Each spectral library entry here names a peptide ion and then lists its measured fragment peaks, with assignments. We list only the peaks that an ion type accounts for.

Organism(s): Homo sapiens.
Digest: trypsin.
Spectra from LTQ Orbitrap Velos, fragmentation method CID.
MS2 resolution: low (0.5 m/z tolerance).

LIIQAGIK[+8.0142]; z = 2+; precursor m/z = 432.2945
- 199.08 [27] (a2 or y4^2)
- 227.17 [17] (b2)
- 396.26 [5] (y4)
- 524.25 [13] (y5)
- 525.20 [3] (y5 iso1)
- 637.37 [100] (y6)
- 638.36 [27] (y6 iso1)
- 750.55 [2] (y7)
Confidence: 0.99

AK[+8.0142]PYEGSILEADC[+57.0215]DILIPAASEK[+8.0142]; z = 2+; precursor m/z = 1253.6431
- 592.35 [6] (y6-18)
- 610.25 [100] (y6)
- 611.31 [37] (y6 iso1)
- 723.47 [12] (y7)
- 854.56 [8] (b8)
- 949.58 [13] (y9 or b9-18)
- 1096.53 [11] (b10)
- 1150.52 [6] (b11-17)
- 1224.55 [13] (y11)
- 1225.72 [7] (y11 iso1)
- 1282.57 [8] (b12)
- 1339.58 [8] (y12)
- 1410.55 [24] (y13)
- 1411.61 [17] (y13 iso1)
- 1521.86 [7] (y14-18)
- 1539.73 [10] (y14)
- 1540.69 [12] (b14-17)
- 1541.59 [12] (b14-17 iso1)
- 1652.92 [13] (y15)
- 1653.84 [10] (y15 iso1)
- 1783.96 [12] (b16)
- 1784.91 [11] (b16 iso1)
- 1878.89 [5] (b17-18)
- 1880.09 [8] (b17-17)
- 1896.88 [52] (b17)
- 1897.91 [55] (b17 iso1)
- 1910.11 [8] (y18)
- 1910.98 [8] (y18 iso1)
Confidence: 0.99

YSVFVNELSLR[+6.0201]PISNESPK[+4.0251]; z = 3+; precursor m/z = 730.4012
- 469.30 [7] (a4)
- 519.44 [10] (y9^2)
- 596.28 [6] (b5)
- 619.76 [7] (y11^2)
- 797.28 [39] (y14^2)
- 847.10 [100] (y15^2)
- 875.56 [15] (y8)
- 876.43 [7] (y8 iso1)
- 920.33 [82] (y16^2)
- 970.12 [74] (y17^2)
- 1013.59 [20] (y18^2)
Confidence: 0.99

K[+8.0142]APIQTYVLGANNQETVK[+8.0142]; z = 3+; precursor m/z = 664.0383
- 484.47 [35] (y4 or y9^2)
- 532.29 [25] (y10-18^2 or b10-17^2)
- 541.35 [50] (y10^2)
- 612.40 [44] (y5)
- 633.15 [37] (b12^2)
- 726.40 [36] (y6)
- 810.46 [34] (b7)
- 818.88 [26] (b15^2)
- 823.49 [22] (y7-17)
- 840.50 [61] (y7)
- 841.53 [23] (y7 iso1)
- 868.80 [22] (b16^2)
- 894.46 [20] (y8-17)
- 909.54 [100] (b8)
- 910.48 [47] (b8 iso1)
- 911.48 [39] (y8)
- 918.67 [84] (b17^2)
- 968.39 [64] (y9)
- 969.44 [28] (y9 iso1)
Confidence: 0.99